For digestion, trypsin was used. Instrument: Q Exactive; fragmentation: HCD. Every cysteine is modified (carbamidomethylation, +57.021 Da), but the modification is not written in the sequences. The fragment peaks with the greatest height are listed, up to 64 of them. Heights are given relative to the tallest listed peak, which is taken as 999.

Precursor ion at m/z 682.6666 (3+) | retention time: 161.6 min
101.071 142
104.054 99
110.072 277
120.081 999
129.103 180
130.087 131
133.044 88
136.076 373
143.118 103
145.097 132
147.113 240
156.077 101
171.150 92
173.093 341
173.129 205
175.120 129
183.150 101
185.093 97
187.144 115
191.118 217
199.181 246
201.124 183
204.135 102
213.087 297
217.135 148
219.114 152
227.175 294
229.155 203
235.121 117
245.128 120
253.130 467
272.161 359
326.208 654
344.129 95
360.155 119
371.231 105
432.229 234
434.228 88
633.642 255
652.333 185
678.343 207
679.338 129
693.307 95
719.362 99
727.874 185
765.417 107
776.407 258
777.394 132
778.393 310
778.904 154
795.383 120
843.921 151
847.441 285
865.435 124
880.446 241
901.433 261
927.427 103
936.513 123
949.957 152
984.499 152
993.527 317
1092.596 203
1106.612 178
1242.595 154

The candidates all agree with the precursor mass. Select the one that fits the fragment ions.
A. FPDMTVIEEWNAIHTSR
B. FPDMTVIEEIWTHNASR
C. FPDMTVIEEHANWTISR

C.

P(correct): 0.90
Matched peaks: imm. M = 104.05, imm. H = 110.07, imm. F = 120.08, y_1 = 175.12, a_2 = 217.14, b_2 = 245.13, internal PDM = 344.13, b_3 = 360.16, y_16^3+ = 633.64, y_11^2+ = 678.34, y_12-NH3^2+ = 719.36, y_12^2+ = 727.87, y_6 = 776.41, y_13^2+ = 778.39, y_14^2+ = 843.92, y_7 = 847.44, y_15^2+ = 901.43, b_16-H2O^2+ = 927.43, y_16^2+ = 949.96, y_8 = 984.50, y_10 = 1242.60